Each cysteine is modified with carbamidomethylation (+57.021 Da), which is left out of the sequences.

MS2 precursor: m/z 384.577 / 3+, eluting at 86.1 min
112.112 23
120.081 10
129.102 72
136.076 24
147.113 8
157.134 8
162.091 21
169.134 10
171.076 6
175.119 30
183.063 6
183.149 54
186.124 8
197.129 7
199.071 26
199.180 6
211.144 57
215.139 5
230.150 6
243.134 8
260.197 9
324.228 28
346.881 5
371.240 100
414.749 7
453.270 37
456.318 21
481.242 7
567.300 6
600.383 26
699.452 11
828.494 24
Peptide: [Delta:H(2)C(2)]-IAIEVTKPVR
Match confidence: fairly high, 85%
Also possible: other (very low, 15%)
Modified residues: an acetaldehyde adduct on the N-terminus
Calculated mass: 1150.7074 Da
Matched intensity: 65%
Cleavages seen: 6 of 9
From protein: NADP-dependent malic enzyme (NAMH_1202, B9LAD8)
Location: 23-32
Measured neutral mass: 1150.709 Da
Order taken from the database: I1-A2, T6-K7, P8-V9
Identified fragments:
y1: 175.119
y3: 371.240
y3++: 186.124
y5: 600.383
y6: 699.452
y7: 828.494
y7++: 414.749
b2: 211.144
b3: 324.228
b4: 453.270
a1: 112.112
a2: 183.149
PV-CO internal: 169.134
PV internal: 197.129
IE-CO internal: 215.139
TK internal: 230.150
IE internal: 243.134

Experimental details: The sample originates from Nautilia sp. PV-1. The study examines how hydrostatic pressure affects protein expression in a piezophilic, thermophilic, chemolithoautotrophic deep-sea vent bacterium. Cells were grown in a high-pressure continuous culture at high pressure (20 MPa) and low pressure, and in low-pressure batch culture, and compared by label-free spectral-counting proteomics with two biological and two technical replicates. Recorded for this sample: strain: PV-1; material: cells; genome: NZ_CP026530. Digestion of the proteins employed trypsin. Note that the instrument was Q Exactive HF.